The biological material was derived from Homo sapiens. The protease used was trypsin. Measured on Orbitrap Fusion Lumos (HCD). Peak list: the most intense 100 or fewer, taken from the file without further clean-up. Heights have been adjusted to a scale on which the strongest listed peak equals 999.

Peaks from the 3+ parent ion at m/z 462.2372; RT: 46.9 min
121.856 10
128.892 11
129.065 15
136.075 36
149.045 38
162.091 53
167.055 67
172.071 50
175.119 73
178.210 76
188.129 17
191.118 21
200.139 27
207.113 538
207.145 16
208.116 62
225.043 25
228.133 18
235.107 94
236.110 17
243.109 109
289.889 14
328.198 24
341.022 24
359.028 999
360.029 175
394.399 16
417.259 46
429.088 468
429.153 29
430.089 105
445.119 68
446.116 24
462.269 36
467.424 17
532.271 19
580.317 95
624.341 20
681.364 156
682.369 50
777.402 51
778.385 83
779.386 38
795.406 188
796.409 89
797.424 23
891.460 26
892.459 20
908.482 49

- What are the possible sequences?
  SFAGNLNTYK(+114.04)R
Confidence: 0.99

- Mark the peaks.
    136.075 immonium Y
  175.119 y1+
  207.113 a2+
  208.116 a2+ iso1
  235.107 b2+
  236.110 b2+ iso1
  243.109 int(AGN)
  417.259 y2+
  580.317 y3+
  681.364 y4+
  682.369 y4+ iso1
  777.402 y5-H2O+
  778.385 y5-NH3+
  779.386 y5-NH3+ iso1
  795.406 y5+
  796.409 y5+ iso1
  891.460 y6-NH3+
  892.459 y6-NH3+ iso1
  908.482 y6+

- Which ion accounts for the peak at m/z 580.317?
  Assignment for m/z 580.317: y3+, i.e. the last 3 residues (YKR), charge 1+.